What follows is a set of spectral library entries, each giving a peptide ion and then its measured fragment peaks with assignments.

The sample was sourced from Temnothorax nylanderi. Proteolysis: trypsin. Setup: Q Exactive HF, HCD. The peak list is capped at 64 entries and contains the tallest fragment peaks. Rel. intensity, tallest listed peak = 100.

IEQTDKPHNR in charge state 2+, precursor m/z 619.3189
129.103	21	?
168.534	6	?
175.120	17	y1
178.054	12	?
215.140	36	a2
228.253	16	?
228.283	15	?
240.100	9	internal EQ-H2O
243.134	32	b2
244.132	7	internal DK
250.018	7	?
258.107	8	internal EQ
289.164	12	y2
326.189	9	y5^2+
341.149	8	?
345.137	7	?
371.193	7	b3
393.055	11	?
426.222	12	y3
480.736	12	?
489.249	16	y8-H2O^2+
489.743	27	y8-NH3^2+
498.261	28	y8^2+
498.752	9	?
523.274	100	y4
545.260	8	?
553.772	23	y9-H2O^2+
562.773	29	y9^2+
610.323	11	parent-H2O^2+
651.371	51	y5
766.390	29	y6
867.447	35	y7
995.501	27	y8
1124.552	9	y9
Confidence: near certain, 99%

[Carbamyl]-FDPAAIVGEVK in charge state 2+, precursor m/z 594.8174
129.103	27	y1-H2O
130.087	8	y1-NH3
134.027	10	?
141.103	35	internal PA-CO
147.113	27	y1
150.766	8	?
163.087	81	a1
169.097	32	internal PA
175.120	11	?
178.053	100	?
191.081	53	b1
210.026	29	?
228.271	70	?
235.110	11	?
240.135	30	internal PAA
246.182	25	y2
263.104	25	?
284.123	15	internal DPA
285.010	18	?
286.141	11	internal VGE
299.062	11	?
306.110	17	b2
325.224	17	?
353.221	17	internal PAAI
355.072	25	?
355.163	15	internal DPAA
356.065	17	?
357.070	23	?
403.161	13	b3
432.245	19	y4
442.266	45	y9^2+
531.313	47	y5
638.349	20	?
644.403	45	y6
660.386	15	?
715.440	54	y7
773.473	11	?
786.472	48	y8
883.537	62	y9
884.522	30	?
998.560	16	y10
Confidence: very likely, 90%

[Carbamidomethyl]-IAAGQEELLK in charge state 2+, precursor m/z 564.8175
118.998	2	?
120.081	5	?
123.989	3	?
129.103	13	y1-H2O
130.086	4	y1-NH3
134.028	2	?
134.994	3	?
137.027	2	?
141.138	2	?
142.032	3	?
143.118	100	a1
143.132	3	?
144.048	6	?
147.113	7	y1
150.989	2	?
158.028	4	?
160.043	26	?
161.029	3	?
162.039	3	?
162.989	2	?
169.134	4	?
171.049	2	?
175.120	2	?
176.020	12	?
178.017	3	?
178.053	88	?
180.050	2	?
186.087	2	internal GQ
187.043	3	?
192.015	3	?
192.999	2	?
197.129	5	?
203.021	4	?
210.026	31	?
212.021	3	?
214.155	37	a2
228.260	7	?
242.150	16	b2
242.181	2	?
245.028	2	?
260.041	14	?
260.198	4	y2
262.038	9	?
262.062	4	?
297.034	2	?
313.187	4	b3
351.052	2	?
352.054	3	?
353.052	6	?
354.049	9	?
372.178	2	internal EEL
373.281	2	y3
386.168	2	internal AGQE
502.326	4	y4
515.214	3	?
628.295	5	?
631.363	2	y5
699.331	2	?
756.356	2	b7
816.447	11	y7
887.485	26	y8
899.535	4	?
958.520	19	y9
970.522	2	?
Confidence: very likely, 90%